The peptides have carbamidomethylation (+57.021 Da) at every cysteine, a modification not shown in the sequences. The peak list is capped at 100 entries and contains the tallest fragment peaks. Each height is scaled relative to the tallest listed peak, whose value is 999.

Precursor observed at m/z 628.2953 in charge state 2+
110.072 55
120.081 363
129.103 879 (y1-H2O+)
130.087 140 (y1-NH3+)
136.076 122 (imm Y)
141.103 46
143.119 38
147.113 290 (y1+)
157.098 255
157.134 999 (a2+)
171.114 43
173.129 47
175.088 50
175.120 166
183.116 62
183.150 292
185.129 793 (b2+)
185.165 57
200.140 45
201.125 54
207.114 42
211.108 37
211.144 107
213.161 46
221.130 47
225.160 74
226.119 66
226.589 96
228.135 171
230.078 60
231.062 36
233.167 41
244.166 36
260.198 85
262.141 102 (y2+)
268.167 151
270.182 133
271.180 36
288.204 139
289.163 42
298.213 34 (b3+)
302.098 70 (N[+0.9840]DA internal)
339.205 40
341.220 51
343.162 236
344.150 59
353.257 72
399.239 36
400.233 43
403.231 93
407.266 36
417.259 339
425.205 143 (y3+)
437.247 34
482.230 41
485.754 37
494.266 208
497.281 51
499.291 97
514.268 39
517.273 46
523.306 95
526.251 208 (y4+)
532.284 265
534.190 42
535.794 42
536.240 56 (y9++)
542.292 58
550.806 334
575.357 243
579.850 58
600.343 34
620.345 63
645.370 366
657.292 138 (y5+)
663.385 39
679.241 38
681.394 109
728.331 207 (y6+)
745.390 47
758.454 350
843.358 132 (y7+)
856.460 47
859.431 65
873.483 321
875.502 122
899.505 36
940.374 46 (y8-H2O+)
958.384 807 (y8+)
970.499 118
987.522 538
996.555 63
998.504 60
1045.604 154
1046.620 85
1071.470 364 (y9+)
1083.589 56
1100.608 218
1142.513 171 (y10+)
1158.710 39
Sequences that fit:
  LALN[+0.9840]DAMTYDK | firm, 99%
Molecular formula: C54H86N12O20S
Calculated mass: 1254.5802 Da
Precursor error: -3.3 ppm
Intensity explained: 40%
Bonds covered: 10 of 10
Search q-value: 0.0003
Stretches of unproven order: none

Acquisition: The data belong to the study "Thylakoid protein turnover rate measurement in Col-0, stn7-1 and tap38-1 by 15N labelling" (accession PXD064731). Origin (species): Arabidopsis thaliana. Experimental condition: strain: Col-0; genotype: wild type; treatment: 15N metabolic labelling. The digest was prepared with trypsin. Which instrument and fragmentation? Orbitrap Exploris 240 and HCD.